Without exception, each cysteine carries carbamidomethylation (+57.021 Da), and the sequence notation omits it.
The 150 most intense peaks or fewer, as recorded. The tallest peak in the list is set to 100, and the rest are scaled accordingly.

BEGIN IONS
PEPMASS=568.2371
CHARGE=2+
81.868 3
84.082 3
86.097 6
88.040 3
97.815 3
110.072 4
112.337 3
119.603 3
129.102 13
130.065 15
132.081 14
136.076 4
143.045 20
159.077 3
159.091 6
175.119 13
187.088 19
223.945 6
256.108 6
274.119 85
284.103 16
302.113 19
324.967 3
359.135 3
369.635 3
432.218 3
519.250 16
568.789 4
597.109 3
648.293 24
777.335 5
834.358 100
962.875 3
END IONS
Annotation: 88.040 a1, 159.091 imm W, 175.119 y1, 274.119 a2, 284.103 b2-H2O, 302.113 b2, 359.135 b3, 432.218 y3, 519.250 y4, 648.293 y5, 777.335 y6, 834.358 y7
ID: DWGEESQER
Estimated confidence: 99%
Modified residues: none
Calculated monoisotopic mass: 1134.4578 Da
Mass error: +1.6 ppm
Share of listed intensity explained: 67%
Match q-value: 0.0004
Order not fixed by the main ion series: D1-W2, Q7-E8

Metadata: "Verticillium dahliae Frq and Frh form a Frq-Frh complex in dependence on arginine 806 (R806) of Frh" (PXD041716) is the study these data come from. The sample analysed here came from Verticillium dahliae JR2. The study tests whether the clock proteins Frq and Frh of the plant pathogenic fungus Verticillium dahliae form a complex, and whether this depends on arginine 806 of Frh. GFP pull-downs from strains expressing Frh-GFP or Frh(R806H)-GFP were compared with a wild-type control carrying free GFP, in three biological replicates. Sample conditions: strain: JR2; material: mycelium; medium: simulated xylem medium; time: 2 days; extract: GFP pull-down eluate. Proteins were proteolysed with trypsin. MS/MS acquired on Q Exactive HF. Charge deconvolution was applied to those fragments whose charge was readable.